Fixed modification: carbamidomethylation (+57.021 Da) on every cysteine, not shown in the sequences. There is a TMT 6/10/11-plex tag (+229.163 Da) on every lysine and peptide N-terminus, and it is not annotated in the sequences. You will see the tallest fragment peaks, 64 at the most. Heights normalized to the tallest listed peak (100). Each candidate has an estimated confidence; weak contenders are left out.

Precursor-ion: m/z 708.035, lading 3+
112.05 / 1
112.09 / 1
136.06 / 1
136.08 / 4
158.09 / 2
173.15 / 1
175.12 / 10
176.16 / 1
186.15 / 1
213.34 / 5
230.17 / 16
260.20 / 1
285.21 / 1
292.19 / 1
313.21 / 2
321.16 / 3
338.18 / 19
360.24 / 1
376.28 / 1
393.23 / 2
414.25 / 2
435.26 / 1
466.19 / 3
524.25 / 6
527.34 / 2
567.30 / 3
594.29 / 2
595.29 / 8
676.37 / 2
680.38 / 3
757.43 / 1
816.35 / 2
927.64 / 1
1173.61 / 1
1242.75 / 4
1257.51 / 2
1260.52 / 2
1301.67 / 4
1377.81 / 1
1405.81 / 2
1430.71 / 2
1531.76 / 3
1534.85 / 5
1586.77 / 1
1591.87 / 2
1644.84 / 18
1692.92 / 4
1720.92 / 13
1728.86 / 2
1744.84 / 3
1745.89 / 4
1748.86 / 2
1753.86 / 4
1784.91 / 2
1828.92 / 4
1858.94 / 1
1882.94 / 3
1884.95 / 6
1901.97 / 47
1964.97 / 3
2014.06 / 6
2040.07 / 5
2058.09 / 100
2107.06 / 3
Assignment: M[Oxidation]TITEQKYEGEYR
Confidence: firm, 99%
Other contenders: nothing close
Mods: oxidation on M1 | Chemical formula: C87[13C]8H150N20[15N]2O30S | Theoretical neutral mass: 2121.0818 Da | Share of listed intensity explained: 35% | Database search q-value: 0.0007 | Precursor neutral mass: 2121.083 Da
Fragment ions: 175.12 = y1 | 338.18 = y2 | 524.25 = y4 | 816.35 = y6 | 1173.61 = y7 | 1301.67 = y8 | 1430.71 = y9 | 1531.76 = y10 | 1644.84 = y11 | 1745.89 = y12 | 1784.91 = b11 | 158.09 = y1-NH3 | 321.16 = y2-NH3 | 1728.86 = y12-NH3 | 414.25 = b2-CH4SO | 527.34 = b3-CH4SO | 757.43 = b5-CH4SO | 1242.75 = b7-CH4SO | 1405.81 = b8-CH4SO | 1534.85 = b9-CH4SO | 1591.87 = b10-CH4SO | 1720.92 = b11-CH4SO | 112.09 = imm. R-NH3 | 136.08 = imm. Y | 230.17 = tag ion

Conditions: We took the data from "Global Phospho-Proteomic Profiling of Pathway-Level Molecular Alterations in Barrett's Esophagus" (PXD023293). The analysed material came from Homo sapiens. Conditions of this sample: material: esophageal biopsy; multiplexed: Barrett's esophagus, paired adjacent normal and non-Barrett's control biopsies. Enzymatic digestion was performed using trypsin. Instrument of acquisition: Q Exactive HF-X. Where isotope peaks gave a fragment's charge, it was converted to its singly charged m/z.